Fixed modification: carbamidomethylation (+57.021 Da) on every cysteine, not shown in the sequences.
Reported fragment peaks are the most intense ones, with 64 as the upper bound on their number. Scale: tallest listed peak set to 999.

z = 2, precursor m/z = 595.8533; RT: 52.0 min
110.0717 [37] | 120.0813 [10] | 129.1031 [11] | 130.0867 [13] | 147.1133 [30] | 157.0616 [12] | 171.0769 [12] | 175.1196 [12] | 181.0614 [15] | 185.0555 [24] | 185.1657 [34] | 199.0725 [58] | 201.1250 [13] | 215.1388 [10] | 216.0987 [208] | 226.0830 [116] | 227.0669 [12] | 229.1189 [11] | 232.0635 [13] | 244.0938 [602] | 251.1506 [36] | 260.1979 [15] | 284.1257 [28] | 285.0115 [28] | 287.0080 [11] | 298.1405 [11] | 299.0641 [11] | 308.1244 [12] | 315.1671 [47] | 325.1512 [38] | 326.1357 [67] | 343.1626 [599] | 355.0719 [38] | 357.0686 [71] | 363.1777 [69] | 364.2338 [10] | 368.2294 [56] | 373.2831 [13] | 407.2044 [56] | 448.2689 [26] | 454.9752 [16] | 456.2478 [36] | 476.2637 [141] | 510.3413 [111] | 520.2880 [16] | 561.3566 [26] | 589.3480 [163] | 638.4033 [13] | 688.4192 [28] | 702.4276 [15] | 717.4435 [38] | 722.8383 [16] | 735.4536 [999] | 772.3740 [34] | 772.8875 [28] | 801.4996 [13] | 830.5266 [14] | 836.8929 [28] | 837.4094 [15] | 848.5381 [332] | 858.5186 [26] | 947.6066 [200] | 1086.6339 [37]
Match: NEVIPQHLLK
P(correct): 99%
PTMs: none; Chemical formula: C54H91N15O15; Theoretical neutral mass: 1189.6819 Da; Precursor error: +8.5 ppm; Explained intensity: 83%; Protein's organism: Homo sapiens; Neutral mass: 1189.692 Da; Residues whose order the peaks leave open: N1-E2
Fragment matches: 735.4536 is y6; 244.0938 is b2; 343.1626 is b3; 848.5381 is y7; 216.0987 is a2; 947.6066 is y8; 589.3480 is int. PQHLL; 476.2637 is int. IPQH; 226.0830 is b2-18; 510.3413 is y4; 363.1777 is int. PQH; 326.1357 is b3-17; 368.2294 is y6^2; 315.1671 is a3; 325.1512 is b3-18; 110.0717 is immonium H; 456.2478 is b4; 251.1506 is int. HL; 147.1133 is y1; 260.1979 is y2; 201.1250 is int. EV-28; 638.4033 is y5; 373.2831 is y3; 130.0867 is y1-17; 227.0669 is b2-17; 229.1189 is int. EV; 129.1031 is y1-18; 364.2338 is int. HLL

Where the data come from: The biological source of the sample is Homo sapiens. For these spectra the fragmentation method was HCD.